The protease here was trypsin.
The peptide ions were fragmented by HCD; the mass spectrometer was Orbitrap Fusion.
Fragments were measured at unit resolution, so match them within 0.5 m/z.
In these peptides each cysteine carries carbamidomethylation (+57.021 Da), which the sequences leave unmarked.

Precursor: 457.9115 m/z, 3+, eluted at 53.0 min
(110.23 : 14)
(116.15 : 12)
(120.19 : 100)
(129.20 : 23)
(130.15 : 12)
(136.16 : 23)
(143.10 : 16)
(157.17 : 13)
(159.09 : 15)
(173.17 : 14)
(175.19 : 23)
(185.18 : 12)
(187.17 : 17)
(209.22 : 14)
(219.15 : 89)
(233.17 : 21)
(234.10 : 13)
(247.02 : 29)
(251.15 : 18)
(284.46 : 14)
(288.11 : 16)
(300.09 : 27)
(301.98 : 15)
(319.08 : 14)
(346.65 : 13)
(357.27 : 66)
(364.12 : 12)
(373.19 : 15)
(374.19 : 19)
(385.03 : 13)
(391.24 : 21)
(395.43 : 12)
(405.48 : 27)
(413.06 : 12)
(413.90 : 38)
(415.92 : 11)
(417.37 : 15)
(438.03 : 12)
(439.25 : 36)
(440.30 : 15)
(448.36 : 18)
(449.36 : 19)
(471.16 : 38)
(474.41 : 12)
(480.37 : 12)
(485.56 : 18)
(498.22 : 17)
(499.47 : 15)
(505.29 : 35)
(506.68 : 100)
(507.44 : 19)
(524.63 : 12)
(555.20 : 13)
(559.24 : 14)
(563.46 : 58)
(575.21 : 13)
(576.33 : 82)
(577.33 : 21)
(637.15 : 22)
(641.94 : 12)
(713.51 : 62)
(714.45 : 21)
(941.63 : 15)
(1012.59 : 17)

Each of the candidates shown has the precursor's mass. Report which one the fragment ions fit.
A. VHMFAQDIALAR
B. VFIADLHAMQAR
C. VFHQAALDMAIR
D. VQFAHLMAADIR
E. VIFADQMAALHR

The answer is B. For the b and y ions, the match counts are 6 for A, 16 for B, 7 for C, 9 for D and 8 for E.

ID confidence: secure
Peak labels: imm. H 110.23 | imm. F 120.19 | y(1)-H2O 157.17 | y(1) 175.19 | a(2) 219.15 | y(6)++ 357.27 | y(3) 374.19 | y(7)++ 413.90 | y(8)++ 471.16 | y(4) 505.29 | y(9)++ 506.68 | y(10)++ 563.46 | y(5) 576.33 | y(5) 13C 577.33 | y(11)++ 637.15 | y(6) 713.51 | y(6) 13C 714.45 | y(8) 941.63 | y(9) 1012.59